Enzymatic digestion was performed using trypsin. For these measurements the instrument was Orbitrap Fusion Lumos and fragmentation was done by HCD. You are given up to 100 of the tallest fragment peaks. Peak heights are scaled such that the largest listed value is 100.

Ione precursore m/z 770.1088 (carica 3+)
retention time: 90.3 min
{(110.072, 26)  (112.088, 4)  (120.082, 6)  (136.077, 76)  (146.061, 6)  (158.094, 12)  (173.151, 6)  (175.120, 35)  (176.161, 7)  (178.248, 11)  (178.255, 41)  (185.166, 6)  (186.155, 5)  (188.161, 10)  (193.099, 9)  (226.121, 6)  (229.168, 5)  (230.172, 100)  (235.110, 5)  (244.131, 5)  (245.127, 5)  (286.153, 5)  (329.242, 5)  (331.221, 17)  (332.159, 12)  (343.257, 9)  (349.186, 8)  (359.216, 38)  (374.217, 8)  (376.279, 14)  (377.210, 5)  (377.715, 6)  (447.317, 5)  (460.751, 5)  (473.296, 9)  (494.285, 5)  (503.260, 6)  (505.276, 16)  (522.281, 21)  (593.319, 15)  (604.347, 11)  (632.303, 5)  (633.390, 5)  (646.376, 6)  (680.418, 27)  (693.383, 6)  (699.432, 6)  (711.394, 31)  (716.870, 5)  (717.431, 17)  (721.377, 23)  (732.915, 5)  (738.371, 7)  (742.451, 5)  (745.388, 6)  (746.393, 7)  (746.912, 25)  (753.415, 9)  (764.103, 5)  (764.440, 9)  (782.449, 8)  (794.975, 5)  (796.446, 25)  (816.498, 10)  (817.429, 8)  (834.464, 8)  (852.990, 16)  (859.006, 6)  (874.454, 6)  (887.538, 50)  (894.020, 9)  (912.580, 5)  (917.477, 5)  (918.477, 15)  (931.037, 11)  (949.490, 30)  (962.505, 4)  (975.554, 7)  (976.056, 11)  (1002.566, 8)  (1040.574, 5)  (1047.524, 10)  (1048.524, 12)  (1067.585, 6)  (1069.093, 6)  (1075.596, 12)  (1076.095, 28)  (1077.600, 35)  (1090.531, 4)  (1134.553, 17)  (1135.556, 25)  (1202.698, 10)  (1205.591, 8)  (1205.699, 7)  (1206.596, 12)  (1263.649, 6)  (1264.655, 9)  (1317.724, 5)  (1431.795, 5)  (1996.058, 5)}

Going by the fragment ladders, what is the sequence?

Precursor (3+) at m/z 770.1088: neutral mass 2307.305 Da.

From a start of water plus a proton (19.018), the y ions read from the C-terminal end:
y1 175.120: +156.102 = R
y3 349.186: +174.066 = possibly S + S
y ion 505.276: +156.090 = a gap that may be R, or G + V (this step gives no order)
y ion 604.347: +99.071 = V
y ion 717.431: +113.084 = L/I
y ion 816.498: +99.067 = V
y ion 887.538: +71.040 = A
y ion 1002.566: +115.028 = D
Spacing between the final y ion and MH+: 1305.75 = an unread stretch

We read the b series from the N-terminus, starting from a proton (1.007):
b1 359.216: +358.209 = E with the terminal +229.16
b2 522.281: +163.065 = Y
b3 593.319: +71.038 = A
b4 721.377: +128.058 = Q
b5 834.464: +113.087 = L/I
b6 949.490: +115.026 = D

b 949.490 plus y 1002.566 differs from the neutral mass plus two protons by 357.26 = K(+229.16)

Result: [TMT6plex]-EYAQLDK[TMT6plex]DAVLV[156.090 Da][174.066 Da]R, incomplete where a mass is shown. L = Leu or Ile.

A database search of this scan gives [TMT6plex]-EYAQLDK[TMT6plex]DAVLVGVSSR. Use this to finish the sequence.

GV weighs 156.090, for the gap of 156.090.
SS weighs 174.064, for the gap of 174.066.
The whole peptide comes to 2307.284 Da, against 2307.305 measured.

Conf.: almost certain, 99%
Fragment ions: 175.12 y1, 349.19 y3, 505.28 y5, 604.35 y6, 717.43 y7, 816.50 y8, 887.54 y9, 1002.57 y10, 680.42 y11 2+, 894.02 y15 2+, 975.55 y16 2+, 359.22 b1, 522.28 b2, 593.32 b3, 721.38 b4, 834.46 b5, 949.49 b6, 711.39 b8 2+, 746.91 b9 2+, 796.45 b10 2+, 852.99 b11 2+, 931.04 b13 2+, 158.09 y1-NH3, 245.13 y2-NH3, 332.16 y3-NH3, 817.43 b5-NH3, 331.22 a1, 494.29 a2, 693.38 a4, 764.10 precursor-H2O 3+, 226.12 internal-GVS-H2O, 235.11 internal-YA, 244.13 internal-GVS, 473.30 internal-DK[TMT6plex], 112.09 R-NH3 immonium, 136.08 Y immonium, 230.17 tag ion, 764.44 precursor-H2O 3+ M+1, 976.06 y16 2+ M+1